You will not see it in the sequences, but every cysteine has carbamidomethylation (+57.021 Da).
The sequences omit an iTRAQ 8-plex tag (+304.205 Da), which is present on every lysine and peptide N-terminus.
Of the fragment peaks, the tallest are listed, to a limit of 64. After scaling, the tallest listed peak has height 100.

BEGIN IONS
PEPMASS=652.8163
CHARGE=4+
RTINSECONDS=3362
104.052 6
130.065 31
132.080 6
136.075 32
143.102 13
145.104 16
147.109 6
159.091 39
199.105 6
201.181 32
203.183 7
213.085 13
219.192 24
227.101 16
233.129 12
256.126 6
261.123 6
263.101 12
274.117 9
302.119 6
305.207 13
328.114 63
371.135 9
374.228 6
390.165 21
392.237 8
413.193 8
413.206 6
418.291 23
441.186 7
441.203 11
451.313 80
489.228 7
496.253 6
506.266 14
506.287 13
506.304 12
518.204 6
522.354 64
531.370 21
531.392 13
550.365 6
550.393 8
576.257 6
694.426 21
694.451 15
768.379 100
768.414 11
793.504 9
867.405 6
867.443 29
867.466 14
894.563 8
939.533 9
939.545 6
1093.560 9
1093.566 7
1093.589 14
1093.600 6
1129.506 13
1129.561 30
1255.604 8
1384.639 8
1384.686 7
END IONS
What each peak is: y1 (451.313), y2 (522.354), y7 (1093.589), b1 (392.237), b2 (506.287), b4 (768.379), b5 (867.443), b7 (1129.561), b9-H2O (1384.639), internal PDD (328.114), imm. M (104.052), imm. W (159.091)
Putative IDs:
* SNFDVFDWSIPDDLMAK (99%)
Mods: only the fixed ones
Error: -29.9 ppm
Explained intensity: 43%
Bonds covered: 8 of 16
Precursor neutral mass: 2607.236 Da
Order not fixed by the main ion series: F3-D4, F6-D7, W8-I10, P11-M15

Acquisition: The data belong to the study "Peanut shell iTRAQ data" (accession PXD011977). Organism: Arachis hypogaea. Experimental condition: run type: fraction series; material: shell; extract: high-pH reversed-phase peptide fraction; itraq channels: mixed treatment conditions. Protease for the digest: trypsin. The instrument in this experiment was TripleTOF 5600.